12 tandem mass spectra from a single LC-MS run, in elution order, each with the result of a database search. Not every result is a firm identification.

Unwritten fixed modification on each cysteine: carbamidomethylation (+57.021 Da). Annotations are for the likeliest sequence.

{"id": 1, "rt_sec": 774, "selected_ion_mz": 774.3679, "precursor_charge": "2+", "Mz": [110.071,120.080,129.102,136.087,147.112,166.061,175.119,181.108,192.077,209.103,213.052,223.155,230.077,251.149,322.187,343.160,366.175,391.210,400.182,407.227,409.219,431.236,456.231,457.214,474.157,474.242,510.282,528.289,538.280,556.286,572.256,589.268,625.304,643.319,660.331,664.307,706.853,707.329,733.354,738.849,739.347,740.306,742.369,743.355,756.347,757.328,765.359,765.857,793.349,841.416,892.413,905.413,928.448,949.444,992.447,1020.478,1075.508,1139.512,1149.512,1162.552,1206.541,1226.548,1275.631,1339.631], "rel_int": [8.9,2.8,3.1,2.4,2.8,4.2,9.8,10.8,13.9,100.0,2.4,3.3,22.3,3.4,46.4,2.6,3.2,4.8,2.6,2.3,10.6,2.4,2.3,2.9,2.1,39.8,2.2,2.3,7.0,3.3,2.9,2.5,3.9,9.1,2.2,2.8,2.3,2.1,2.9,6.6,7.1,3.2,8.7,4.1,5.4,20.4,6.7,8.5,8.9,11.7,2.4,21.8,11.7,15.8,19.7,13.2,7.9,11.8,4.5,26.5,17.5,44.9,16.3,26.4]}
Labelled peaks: 110.071 (imm(H)), 120.080 (imm(F)), 175.119 (y1), 181.108 (a2), 209.103 (b2), 223.155 (internal HI-CO), 251.149 (internal HI), 322.187 (b3), 391.210 (b4-H2O), 409.219 (b4), 431.236 (y3), 528.289 (a5), 538.280 (b5-H2O), 556.286 (b5), 625.304 (b6-H2O), 643.319 (b6), 706.853 (y12-CH4SO^2+), 738.849 (y12^2+), 739.347 (y12^2+ M+1), 742.369 (precursor-CH4SO^2+), 765.359 (precursor-H2O^2+), 765.857 (precursor-NH3^2+), 841.416 (b8), 905.413 (y7), 928.448 (y8-CH4SO), 992.447 (y8), 1139.512 (y9), 1162.552 (y10-CH4SO), 1226.548 (y10), 1275.631 (y11-CH4SO), 1339.631 (y11)
Proposed peptide: AHISFSPTM(ox)EQQR
How sure: 0.99
Next best: none

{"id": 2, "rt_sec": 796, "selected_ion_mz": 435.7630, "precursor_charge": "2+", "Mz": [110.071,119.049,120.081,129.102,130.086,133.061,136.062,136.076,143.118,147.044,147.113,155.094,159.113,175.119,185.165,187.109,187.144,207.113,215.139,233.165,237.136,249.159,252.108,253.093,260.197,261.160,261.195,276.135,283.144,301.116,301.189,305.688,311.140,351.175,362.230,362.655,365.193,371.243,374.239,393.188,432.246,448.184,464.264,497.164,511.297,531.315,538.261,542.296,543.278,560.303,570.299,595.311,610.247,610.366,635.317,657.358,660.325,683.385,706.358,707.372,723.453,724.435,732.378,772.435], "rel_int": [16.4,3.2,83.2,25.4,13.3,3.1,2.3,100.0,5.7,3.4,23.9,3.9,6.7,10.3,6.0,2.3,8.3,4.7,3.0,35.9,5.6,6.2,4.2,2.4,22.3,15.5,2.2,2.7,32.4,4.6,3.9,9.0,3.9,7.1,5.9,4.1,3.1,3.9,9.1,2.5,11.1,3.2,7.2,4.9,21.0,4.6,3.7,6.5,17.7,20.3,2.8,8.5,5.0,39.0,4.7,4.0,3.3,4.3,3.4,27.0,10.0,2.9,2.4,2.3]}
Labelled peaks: 110.071 (imm(H)), 120.081 (imm(F)), 129.102 (y1-H2O), 130.086 (y1-NH3), 147.113 (y1), 233.165 (a2), 237.136 (internal VH), 252.108 (internal HN), 260.197 (y2), 261.160 (b2), 305.688 (y5^2+), 351.175 (internal VHN), 362.230 (y6^2+), 365.193 (internal HNI), 374.239 (y3), 464.264 (internal LVHN), 511.297 (y4), 610.366 (y5), 723.453 (y6)
Proposed peptide: FLVHNIK
How sure: 0.99
Next best: none

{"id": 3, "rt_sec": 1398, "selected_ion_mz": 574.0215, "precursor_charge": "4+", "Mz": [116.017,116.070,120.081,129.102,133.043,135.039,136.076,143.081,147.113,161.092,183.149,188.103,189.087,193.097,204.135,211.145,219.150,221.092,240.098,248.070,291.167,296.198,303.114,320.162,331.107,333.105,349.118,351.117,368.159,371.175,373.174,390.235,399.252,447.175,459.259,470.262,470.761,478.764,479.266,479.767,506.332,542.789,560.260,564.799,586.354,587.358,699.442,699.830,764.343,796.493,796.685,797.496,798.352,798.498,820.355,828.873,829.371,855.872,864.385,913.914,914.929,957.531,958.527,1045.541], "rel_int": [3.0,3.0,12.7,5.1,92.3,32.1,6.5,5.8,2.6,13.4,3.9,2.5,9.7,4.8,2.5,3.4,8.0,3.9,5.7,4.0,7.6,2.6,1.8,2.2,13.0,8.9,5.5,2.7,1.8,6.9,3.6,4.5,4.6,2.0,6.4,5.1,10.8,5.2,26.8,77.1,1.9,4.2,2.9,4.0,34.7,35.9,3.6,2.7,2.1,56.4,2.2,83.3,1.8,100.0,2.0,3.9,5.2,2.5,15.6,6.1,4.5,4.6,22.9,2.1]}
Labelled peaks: 120.081 (imm(F)), 129.102 (y1-H2O), 136.076 (imm(Y)), 147.113 (y1), 219.150 (a2), 699.830 (y12^2+), 764.343 (y13^2+), 820.355 (y14-NH3^2+), 828.873 (y14^2+), 829.371 (y14^2+ M+1), 855.872 (y15-NH3^2+), 864.385 (y15^2+), 913.914 (y16^2+)
Proposed peptide: VFGYVAEESEHHTLQMSSNK
How sure: 0.90
Next best: none
Probably co-isolated: TSCPIPVVSGK, 2+, precursor 572.80. Ions: 189.087 (b2), 204.135 (y2), 291.167 (y3), 349.118 (b3), 390.235 (y4), 586.354 (y6), 699.442 (y7), 796.493 (y8)

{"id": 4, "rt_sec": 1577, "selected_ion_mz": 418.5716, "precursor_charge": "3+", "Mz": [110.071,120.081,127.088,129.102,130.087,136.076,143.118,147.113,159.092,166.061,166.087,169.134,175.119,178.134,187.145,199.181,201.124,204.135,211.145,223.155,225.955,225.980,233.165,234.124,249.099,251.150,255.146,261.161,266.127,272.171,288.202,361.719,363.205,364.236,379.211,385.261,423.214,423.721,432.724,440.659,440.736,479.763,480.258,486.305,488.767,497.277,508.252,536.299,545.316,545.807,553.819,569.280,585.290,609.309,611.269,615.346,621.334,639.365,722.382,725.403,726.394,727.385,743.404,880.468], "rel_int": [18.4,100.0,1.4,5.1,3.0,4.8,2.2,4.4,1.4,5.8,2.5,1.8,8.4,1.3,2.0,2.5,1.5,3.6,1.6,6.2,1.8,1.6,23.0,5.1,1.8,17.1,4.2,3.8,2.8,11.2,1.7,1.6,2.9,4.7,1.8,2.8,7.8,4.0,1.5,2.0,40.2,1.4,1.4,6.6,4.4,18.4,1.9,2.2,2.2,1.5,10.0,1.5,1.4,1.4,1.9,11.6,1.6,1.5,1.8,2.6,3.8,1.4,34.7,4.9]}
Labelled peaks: 110.071 (imm(H)), 120.081 (imm(F)), 175.119 (y1), 211.145 (internal LP), 223.155 (internal LH-CO), 233.165 (a2), 251.150 (internal LH), 255.146 (y2-NH3), 261.161 (b2), 266.127 (internal HQ), 272.171 (y2), 363.205 (y6-H2O^2+), 364.236 (internal LLH), 379.211 (internal LHQ), 385.261 (y3), 440.736 (y7^2+), 486.305 (y4), 488.767 (y8-NH3^2+), 497.277 (y8^2+), 508.252 (internal LHQE), 553.819 (y9^2+), 615.346 (y5), 639.365 (b5), 725.403 (y6-H2O), 743.404 (y6), 880.468 (y7)
Proposed peptide: FLLHQETLPR
How sure: 0.99
Next best: none

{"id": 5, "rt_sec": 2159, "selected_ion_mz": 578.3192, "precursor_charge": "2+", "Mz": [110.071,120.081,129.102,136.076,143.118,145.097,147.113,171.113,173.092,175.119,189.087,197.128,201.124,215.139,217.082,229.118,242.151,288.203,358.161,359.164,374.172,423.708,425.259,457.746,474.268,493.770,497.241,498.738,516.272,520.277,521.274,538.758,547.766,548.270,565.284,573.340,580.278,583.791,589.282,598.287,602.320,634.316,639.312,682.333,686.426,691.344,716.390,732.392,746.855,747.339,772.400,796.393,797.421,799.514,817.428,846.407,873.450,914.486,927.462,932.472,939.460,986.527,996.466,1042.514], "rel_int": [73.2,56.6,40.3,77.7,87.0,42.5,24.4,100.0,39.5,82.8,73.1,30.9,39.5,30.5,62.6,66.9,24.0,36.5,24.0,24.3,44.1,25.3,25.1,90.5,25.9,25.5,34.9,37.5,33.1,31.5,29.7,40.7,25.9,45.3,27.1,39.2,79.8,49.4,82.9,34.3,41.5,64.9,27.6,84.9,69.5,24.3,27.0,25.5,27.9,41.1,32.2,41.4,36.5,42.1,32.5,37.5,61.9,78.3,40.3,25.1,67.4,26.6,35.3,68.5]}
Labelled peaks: 143.118 (a2), 171.113 (b2), 175.119 (y1), 242.151 (b3), 457.746 (y7^2+), 716.390 (y5), 817.428 (y6), 914.486 (y7)
Proposed peptide: LGAPTNLWQR
How sure: 0.98
Next best: none
Probably co-isolated: AAVHCAHVFTTVSEITAVEASHM(ox)LHR, 5+, precursor 578.89. Ions: 747.339 (b7), 796.393 (y6), 846.407 (b8), 996.466 (y8)

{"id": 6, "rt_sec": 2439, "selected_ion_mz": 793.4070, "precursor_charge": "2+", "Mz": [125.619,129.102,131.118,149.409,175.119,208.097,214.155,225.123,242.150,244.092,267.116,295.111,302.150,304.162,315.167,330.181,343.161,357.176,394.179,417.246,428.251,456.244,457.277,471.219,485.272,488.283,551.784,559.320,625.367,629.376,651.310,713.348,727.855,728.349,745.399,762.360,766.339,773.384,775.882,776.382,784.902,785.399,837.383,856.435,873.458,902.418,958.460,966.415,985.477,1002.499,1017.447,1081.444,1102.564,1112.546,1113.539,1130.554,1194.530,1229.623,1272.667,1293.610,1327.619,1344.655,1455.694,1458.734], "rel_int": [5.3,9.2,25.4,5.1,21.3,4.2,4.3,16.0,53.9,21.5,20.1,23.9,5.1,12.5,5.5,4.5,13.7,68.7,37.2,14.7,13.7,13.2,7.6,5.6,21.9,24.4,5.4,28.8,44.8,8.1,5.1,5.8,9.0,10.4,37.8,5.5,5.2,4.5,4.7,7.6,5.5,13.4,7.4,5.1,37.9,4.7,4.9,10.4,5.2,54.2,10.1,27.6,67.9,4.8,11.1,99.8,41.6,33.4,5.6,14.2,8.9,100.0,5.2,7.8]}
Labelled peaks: 175.119 (y1), 214.155 (a2), 225.123 (b2-NH3), 242.150 (b2), 244.092 (internal QD), 304.162 (y2), 343.161 (internal QDV), 357.176 (b3), 417.246 (y3), 428.251 (a4), 456.244 (b4), 471.219 (internal QDVQ), 488.283 (y4), 559.320 (y5), 713.348 (b6), 727.855 (y12-H2O^2+), 728.349 (y12-NH3^2+), 745.399 (y6), 856.435 (y7-NH3), 873.458 (y7), 985.477 (y8-NH3), 1002.499 (y8), 1112.546 (y9-H2O), 1113.539 (y9-NH3), 1130.554 (y9), 1229.623 (y10), 1327.619 (y11-NH3), 1344.655 (y11), 1455.694 (y12-NH3)
Proposed peptide: IQDVQEQWAALER
How sure: 0.90
Next best: none
Probably co-isolated: KGEGLPNFDNINIR, 2+, precursor 793.92. Ions: 315.167 (b3), 485.272 (b5), 629.376 (y5), 958.460 (b9), 1102.564 (y9), 1272.667 (y11), 1458.734 (y13)

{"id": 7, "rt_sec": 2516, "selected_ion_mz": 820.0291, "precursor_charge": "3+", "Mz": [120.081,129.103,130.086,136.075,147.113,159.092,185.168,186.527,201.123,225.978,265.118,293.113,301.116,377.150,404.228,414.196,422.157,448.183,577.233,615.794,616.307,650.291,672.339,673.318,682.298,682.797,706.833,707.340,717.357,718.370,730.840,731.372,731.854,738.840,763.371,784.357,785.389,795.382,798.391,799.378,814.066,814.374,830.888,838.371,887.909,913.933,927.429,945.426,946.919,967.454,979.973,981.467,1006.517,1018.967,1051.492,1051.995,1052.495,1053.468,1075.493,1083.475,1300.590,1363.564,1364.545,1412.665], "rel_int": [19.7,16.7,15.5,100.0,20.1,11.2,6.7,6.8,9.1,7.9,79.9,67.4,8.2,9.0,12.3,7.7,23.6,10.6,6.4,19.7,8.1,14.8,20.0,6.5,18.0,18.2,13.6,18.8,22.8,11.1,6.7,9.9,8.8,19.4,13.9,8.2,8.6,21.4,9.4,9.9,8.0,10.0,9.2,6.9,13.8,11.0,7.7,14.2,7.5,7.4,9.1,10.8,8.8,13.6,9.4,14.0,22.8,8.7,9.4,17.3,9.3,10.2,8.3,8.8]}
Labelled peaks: 120.081 (imm(F)), 129.103 (y1-H2O), 130.086 (y1-NH3), 136.075 (imm(Y)), 147.113 (y1), 159.092 (imm(W)), 265.118 (a2), 293.113 (b2), 301.116 (internal DNA), 404.228 (y3), 414.196 (internal DNAI), 422.157 (b3), 448.183 (internal FDNA), 650.291 (y11-CH4SO^2+), 682.298 (y11^2+), 682.797 (y11^2+ M+1), 706.833 (y12-CH4SO^2+), 707.340 (y12-CH4SO^2+ M+1), 717.357 (y6), 738.840 (y12^2+), 795.382 (y13^2+), 830.888 (y14^2+), 887.909 (y15^2+), 945.426 (y16^2+), 1018.967 (y17^2+), 1051.492 (y9-CH4SO), 1083.475 (y18^2+), 1363.564 (y11), 1412.665 (y12-CH4SO)
Proposed peptide: YEEFDNAIITM(ox)M(ox)NHPTDAWK
How sure: 0.99
Next best: none

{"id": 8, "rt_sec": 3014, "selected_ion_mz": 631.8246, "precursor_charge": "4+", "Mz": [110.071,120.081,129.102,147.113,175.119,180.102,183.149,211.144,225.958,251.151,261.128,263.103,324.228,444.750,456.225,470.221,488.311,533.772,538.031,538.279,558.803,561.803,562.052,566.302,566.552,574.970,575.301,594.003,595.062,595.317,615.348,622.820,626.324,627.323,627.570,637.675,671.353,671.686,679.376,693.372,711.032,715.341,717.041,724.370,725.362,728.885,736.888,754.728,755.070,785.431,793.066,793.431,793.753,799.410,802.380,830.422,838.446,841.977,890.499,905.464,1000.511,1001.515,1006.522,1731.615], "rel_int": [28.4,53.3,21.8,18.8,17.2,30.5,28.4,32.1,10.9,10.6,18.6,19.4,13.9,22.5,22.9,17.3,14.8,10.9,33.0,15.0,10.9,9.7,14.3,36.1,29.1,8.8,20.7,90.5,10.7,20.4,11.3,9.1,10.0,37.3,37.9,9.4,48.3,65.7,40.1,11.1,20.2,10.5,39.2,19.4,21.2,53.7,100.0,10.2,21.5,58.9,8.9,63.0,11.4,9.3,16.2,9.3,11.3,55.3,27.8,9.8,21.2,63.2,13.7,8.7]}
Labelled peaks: 110.071 (imm(H)), 120.081 (imm(F)), 175.119 (y1), 263.103 (b2), 444.750 (y7^2+), 470.221 (b8^2+), 488.311 (y4), 538.031 (y18^4+), 538.279 (y18^4+ M+1), 558.803 (y9^2+), 566.302 (y19^4+), 566.552 (y19^4+ M+1), 574.970 (y14^3+), 595.062 (y20^4+), 595.317 (y20^4+ M+1), 615.348 (y10^2+), 627.323 (precursor-H2O^4+), 627.570 (precursor-NH3^4+), 637.675 (y16^3+), 671.353 (y17^3+), 671.686 (y17^3+ M+1), 679.376 (y11^2+), 715.341 (b6), 717.041 (y18^3+), 736.888 (y12^2+), 754.728 (y19^3+), 793.066 (y20^3+), 793.431 (y13^2+), 802.380 (b7), 905.464 (y15^2+), 1006.522 (y17^2+)
Proposed peptide: FDLHTTSHIDQLLDREDVTLR
How sure: 0.99
Next best: none

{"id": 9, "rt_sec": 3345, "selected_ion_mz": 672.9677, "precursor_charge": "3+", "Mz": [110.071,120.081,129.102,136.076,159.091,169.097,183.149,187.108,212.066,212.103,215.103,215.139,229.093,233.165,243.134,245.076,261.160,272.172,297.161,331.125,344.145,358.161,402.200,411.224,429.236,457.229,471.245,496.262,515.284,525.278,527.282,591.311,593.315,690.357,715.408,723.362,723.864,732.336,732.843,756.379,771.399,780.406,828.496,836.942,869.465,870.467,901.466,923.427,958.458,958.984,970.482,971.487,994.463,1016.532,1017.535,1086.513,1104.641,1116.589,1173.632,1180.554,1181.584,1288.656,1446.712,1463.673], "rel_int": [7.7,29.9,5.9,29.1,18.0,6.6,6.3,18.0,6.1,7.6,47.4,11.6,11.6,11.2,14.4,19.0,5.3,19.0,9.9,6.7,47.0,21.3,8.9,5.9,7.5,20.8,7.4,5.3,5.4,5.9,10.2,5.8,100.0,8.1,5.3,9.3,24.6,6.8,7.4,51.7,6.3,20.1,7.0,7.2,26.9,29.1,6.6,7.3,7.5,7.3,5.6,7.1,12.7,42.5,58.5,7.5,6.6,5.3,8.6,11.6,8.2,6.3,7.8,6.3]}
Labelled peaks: 110.071 (imm(H)), 120.081 (imm(F)), 129.102 (y1-H2O), 159.091 (imm(W)), 212.066 (b2-NH3), 229.093 (b2), 732.336 (y11^2+), 732.843 (y11^2+ M+1), 923.427 (y7), 994.463 (y8), 1463.673 (y11)
Proposed peptide: NNNPNPWWAEEFSHFK
How sure: 0.90
Next best: none
Probably co-isolated: VDELLGTDGVFLYPSHPR, 3+, precursor 672.35. Ions: 215.103 (b2), 272.172 (y2), 344.145 (b3), 457.229 (b4), 496.262 (y4), 593.315 (y5), 756.379 (y6), 869.465 (y7), 1016.532 (y8)

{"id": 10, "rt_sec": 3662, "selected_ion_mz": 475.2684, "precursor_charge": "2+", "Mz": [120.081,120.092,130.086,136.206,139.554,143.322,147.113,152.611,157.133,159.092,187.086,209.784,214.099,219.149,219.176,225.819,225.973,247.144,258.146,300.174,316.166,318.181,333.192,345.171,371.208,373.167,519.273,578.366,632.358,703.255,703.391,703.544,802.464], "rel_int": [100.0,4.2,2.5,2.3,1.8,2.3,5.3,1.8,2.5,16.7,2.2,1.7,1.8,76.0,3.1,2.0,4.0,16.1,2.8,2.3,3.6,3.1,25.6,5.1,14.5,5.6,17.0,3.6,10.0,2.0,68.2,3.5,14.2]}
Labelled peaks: 120.081 (imm(F)), 130.086 (y1-NH3), 147.113 (y1), 159.092 (imm(W)), 219.149 (a2), 247.144 (b2), 300.174 (b3-H2O), 316.166 (y2-NH3), 318.181 (b3), 333.192 (y2), 345.171 (internal WW-CO), 371.208 (internal ALW), 373.167 (internal WW), 519.273 (y3), 632.358 (y4), 703.391 (y5), 802.464 (y6)
Proposed peptide: FVALWWK
How sure: 0.99
Next best: none

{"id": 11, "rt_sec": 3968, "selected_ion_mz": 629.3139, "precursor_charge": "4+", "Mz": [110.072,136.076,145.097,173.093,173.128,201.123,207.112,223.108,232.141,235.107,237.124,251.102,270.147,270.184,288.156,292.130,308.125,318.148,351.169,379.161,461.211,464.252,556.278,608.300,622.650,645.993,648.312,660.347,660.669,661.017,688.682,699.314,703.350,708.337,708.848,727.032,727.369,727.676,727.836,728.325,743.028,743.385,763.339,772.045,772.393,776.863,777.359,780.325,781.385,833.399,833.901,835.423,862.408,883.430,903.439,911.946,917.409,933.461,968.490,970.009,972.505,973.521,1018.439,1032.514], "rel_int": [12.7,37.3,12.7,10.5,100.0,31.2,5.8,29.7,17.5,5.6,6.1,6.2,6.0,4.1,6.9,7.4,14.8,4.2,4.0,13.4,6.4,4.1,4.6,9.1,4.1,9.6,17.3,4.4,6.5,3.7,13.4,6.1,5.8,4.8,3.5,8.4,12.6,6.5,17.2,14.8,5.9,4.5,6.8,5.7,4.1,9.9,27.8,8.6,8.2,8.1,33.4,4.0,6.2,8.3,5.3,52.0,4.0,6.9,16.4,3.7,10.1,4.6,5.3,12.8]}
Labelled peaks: 110.072 (imm(H)), 136.076 (imm(Y)), 145.097 (a2), 173.093 (b2), 318.148 (b3-H2O), 622.650 (y16^3+), 648.312 (y5), 660.347 (y17^3+), 699.314 (y12-H2O^2+), 703.350 (y18^3+), 708.337 (y12^2+), 727.032 (y19^3+), 727.369 (y19^3+ M+1), 763.339 (y6), 776.863 (y13^2+), 781.385 (y20^3+), 833.399 (y14^2+), 862.408 (y7), 933.461 (y16^2+)
Proposed peptide: ATYAELSILHSDTLHVDPDNFR
How sure: 0.99
Next best: none

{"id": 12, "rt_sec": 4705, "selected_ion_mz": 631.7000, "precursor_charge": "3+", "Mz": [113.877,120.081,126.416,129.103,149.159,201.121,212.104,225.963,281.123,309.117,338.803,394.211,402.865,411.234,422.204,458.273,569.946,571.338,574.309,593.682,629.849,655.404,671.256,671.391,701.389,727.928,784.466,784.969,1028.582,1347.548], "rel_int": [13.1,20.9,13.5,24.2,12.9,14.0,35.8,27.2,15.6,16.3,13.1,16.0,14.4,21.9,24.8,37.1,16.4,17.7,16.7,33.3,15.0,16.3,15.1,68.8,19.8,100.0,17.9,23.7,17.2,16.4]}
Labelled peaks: 212.104 (b3), 309.117 (b4-NH3), 422.204 (b5-NH3), 458.273 (y4), 571.338 (y10^2+), 593.682 (y16^3+), 671.391 (y12^2+), 701.389 (y6), 727.928 (y13^2+), 784.466 (y14^2+), 784.969 (y14^2+ M+1), 1028.582 (y9)
Proposed peptide: GGPNIISLLDIVKDPVSR
How sure: 0.75
Next best: GGPNIISLIDIVKDPVSR - 0.15
These differ only by I and L, which have the same mass.

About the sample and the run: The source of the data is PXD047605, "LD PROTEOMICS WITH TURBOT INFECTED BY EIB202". Organism(s): Scophthalmus maximus. Experimental condition: material: liver lipid droplets; time: 48 hours post-injection; treatment: PBS injection (control). Peptides were generated by digestion with trypsin. The instrument was Q Exactive HF, and the fragmentation method was HCD.